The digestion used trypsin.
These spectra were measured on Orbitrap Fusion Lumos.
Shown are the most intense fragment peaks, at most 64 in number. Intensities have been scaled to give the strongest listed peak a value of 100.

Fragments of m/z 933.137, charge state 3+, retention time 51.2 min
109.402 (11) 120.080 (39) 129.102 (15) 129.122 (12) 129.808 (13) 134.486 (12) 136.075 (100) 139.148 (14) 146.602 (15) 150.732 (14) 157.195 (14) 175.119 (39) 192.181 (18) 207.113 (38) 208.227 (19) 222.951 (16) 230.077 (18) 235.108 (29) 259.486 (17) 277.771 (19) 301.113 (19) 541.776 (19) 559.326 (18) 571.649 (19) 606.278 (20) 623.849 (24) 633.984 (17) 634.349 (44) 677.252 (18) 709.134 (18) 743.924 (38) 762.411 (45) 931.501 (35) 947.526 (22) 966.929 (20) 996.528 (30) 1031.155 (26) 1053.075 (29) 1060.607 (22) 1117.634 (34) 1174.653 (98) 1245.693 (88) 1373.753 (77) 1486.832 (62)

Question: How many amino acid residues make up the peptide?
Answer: The peptide has 25 residues.

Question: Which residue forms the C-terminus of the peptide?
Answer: R (arginine).

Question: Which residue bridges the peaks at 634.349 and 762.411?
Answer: The step is 128.062; glutamine (Q) has residue mass 128.059 and matches it.

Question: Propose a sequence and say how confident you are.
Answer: YADNETLEDFILQAGGLK(+57.02)QTASTVR (probable)

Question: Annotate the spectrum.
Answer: y1+ +R = 175.119; y6+ = 634.349; y7+ +Q = 762.411; y8+ +K(+57.02) = 947.526; y9+ +L = 1060.607; y10+ +G = 1117.634; y10++ = 559.326; y11+ +G = 1174.653; y12+ +A = 1245.693; y13+ +Q = 1373.753; y14+ +L = 1486.832; y14++ = 743.924; y17++ +DFI = 931.501; b2+ +YA = 235.108; a2+ = 207.113; int DN = 230.077; int ADN = 301.113; immonium F = 120.080; immonium Y = 136.075

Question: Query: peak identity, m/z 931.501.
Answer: That peak, m/z 931.501, is y17++: the last 17 residues (DFILQAGGLKQTASTVR), charge 2+.

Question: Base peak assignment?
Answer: m/z 136.075 is immonium Y: the immonium ion of tyrosine.

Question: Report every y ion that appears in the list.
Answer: y1, y6, y7, y8, y9, y10, y11, y12, y13, y14 and y17.